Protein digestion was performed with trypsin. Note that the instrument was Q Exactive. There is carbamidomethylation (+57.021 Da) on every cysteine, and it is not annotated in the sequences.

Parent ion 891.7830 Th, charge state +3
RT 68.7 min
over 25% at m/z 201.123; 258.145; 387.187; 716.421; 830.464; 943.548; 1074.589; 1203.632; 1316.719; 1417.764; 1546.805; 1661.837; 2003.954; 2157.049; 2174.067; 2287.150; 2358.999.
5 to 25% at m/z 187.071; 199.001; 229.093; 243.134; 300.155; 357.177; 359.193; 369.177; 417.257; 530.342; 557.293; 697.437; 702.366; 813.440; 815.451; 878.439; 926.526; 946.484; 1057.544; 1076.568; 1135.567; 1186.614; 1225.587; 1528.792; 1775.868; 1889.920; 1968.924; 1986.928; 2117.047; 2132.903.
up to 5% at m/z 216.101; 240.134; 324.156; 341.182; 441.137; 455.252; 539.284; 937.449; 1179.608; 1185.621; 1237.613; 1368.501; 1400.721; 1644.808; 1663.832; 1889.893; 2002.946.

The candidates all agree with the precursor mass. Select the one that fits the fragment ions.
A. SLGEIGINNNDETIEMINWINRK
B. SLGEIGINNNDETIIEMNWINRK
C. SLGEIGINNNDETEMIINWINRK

Final answer: A, SLGEIGINNNDETIEMINWINRK.

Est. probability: 99%
Explained peaks:
1203.632: y9
2174.067: y18
830.464: y6
1417.764: y11
2003.954: y16
1074.589: y8
1316.719: y10
943.548: y7
1546.805: y12
2287.150: y19
201.123: b2
387.187: b4
2157.049: y18-NH3
1661.837: y13
716.421: y5
258.145: b3
1775.868: y14
530.342: y4
1986.928: y16-NH3
187.071: int. GE
417.257: y3
1889.920: y15
300.155: int. LGE
369.177: b4-H2O
359.193: a4
813.440: y6-NH3
229.093: int. NN
2117.047: y17
1186.614: y9-NH3
1528.792: y12-H2O
926.526: y7-NH3
357.177: int. GEIG
1135.567: y19-NH3²⁺
243.134: int. EI
557.293: b6
240.134: b3-H2O
539.284: b6-H2O
1644.808: y13-NH3
1185.621: y9-H2O